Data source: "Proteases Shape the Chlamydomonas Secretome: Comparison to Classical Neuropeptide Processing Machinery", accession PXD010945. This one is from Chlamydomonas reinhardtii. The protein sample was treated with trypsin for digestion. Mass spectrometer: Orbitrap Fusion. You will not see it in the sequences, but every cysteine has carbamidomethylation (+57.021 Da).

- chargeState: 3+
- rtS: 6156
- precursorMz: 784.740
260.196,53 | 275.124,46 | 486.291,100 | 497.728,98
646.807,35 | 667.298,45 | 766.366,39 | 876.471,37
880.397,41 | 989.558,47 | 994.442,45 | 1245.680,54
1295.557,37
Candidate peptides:
* HHQTYVNNLNAALDKFPELK, 0.99
Modified residues: none
Formula: C106H162N30O31
Theoretical neutral mass: 2351.2022 Da
Cleavages seen: 11 of 19
Species: Chlamydomonas reinhardtii
Observed mass: 2351.198 Da
Matched peaks: 260.20 (y2) | 486.29 (y4) | 876.47 (y7) | 989.56 (y8) | 1245.68 (y11) | 275.12 (b2) | 667.30 (b5) | 766.37 (b6) | 880.40 (b7) | 994.44 (b8) | 497.73 (b8++) | 646.81 (b11++)